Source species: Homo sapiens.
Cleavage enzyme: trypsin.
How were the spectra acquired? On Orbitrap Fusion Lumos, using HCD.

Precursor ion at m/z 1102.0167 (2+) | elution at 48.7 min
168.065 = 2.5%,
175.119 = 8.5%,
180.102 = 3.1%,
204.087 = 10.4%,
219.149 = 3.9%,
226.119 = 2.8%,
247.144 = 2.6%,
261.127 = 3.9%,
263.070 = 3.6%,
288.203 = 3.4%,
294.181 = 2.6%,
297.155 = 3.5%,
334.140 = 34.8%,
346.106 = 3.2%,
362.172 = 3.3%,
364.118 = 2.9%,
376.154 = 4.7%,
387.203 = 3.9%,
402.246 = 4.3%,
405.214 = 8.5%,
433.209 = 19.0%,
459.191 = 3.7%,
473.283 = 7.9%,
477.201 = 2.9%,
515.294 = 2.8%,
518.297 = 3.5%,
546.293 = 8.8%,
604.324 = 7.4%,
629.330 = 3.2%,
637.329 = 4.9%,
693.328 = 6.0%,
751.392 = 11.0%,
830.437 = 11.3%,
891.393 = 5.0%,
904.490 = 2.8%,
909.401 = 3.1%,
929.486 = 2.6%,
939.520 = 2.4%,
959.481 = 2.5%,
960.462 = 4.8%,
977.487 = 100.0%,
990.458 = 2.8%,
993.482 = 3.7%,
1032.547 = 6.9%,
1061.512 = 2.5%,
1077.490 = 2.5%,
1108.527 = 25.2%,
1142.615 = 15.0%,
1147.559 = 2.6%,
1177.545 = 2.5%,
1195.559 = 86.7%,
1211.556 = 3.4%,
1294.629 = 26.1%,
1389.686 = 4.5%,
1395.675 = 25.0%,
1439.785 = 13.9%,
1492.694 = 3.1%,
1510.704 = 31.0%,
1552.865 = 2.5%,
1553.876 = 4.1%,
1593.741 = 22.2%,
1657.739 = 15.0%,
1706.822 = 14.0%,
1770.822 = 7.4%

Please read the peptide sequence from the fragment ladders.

The precursor at m/z 1102.0167 with charge 2+ has a neutral mass of 2202.019 Da.

y ladder as read from the C-terminus, with water plus a proton (19.018) as the base:
y1 175.119: +156.101 = R
y2 288.203: +113.084 = L/I
y3 402.246: +114.043 = N
y4 473.283: +71.037 = A
y5 604.324: +131.041 = M
y6 751.392: +147.068 = F
y8 977.487: +226.095 = possibly E + P (order not shown)
y9 1108.527: +131.040 = M
y10 1195.559: +87.032 = S
y11 1294.629: +99.070 = V
y12 1395.675: +101.046 = T
y13 1510.704: +115.029 = D
y14 1657.739: +147.035 = M(+15.99)
y15 1770.822: +113.083 = L/I
Last y ion to whole peptide (MH+): 432.20 = an unread stretch

b series, N-terminal residue first, counted from a proton (1.007):
b ion 334.140: +333.133 = possibly F + W, or M(+15.99) + W (order not shown)
b ion 433.209: +99.069 = V
b ion 546.293: +113.084 = L/I
b ion 693.328: +147.035 = M(+15.99)
b ion 909.401: +216.073 = possibly D + T, or E + S (order not shown)

Putting the steps together: <333.133>VLM[Oxidation]DTVSM<226.095>FMANLR. This is not a full sequence. Read L as L or I.

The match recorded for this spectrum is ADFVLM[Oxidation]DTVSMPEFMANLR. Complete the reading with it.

The gap of 333.133 is ADF, calculated 333.132.
The gap of 226.095 is PE, calculated 226.095.
Its calculated mass is 2202.016 Da, and the precursor gives 2202.019.

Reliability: 99%
Assignments:
  175.119 y1
  288.203 y2
  402.246 y3
  473.283 y4
  604.324 y5
  751.392 y6
  977.487 y8
  1108.527 y9
  1195.559 y10
  1294.629 y11
  1395.675 y12
  1510.704 y13
  1657.739 y14
  1770.822 y15
  334.140 b3
  433.209 b4
  546.293 b5
  693.328 b6
  909.401 b8
  959.481 y8-H2O
  960.462 y8-NH3
  1177.545 y10-H2O
  1492.694 y13-H2O
  1593.741 y14-CH4SO
  1706.822 y15-CH4SO
  629.330 b6-CH4SO
  891.393 b8-H2O
  990.458 b9-H2O
  1077.490 b10-H2O
  405.214 a4
  518.297 a5
  219.149 FV-CO internal
  247.144 FV internal
  261.127 LM[Oxidation] internal
  263.070 M[Oxidation]D internal
  346.106 M[Oxidation]DT-H2O internal
  362.172 DFV internal
  364.118 M[Oxidation]DT internal
  376.154 LM[Oxidation]D internal
  477.201 LM[Oxidation]DT internal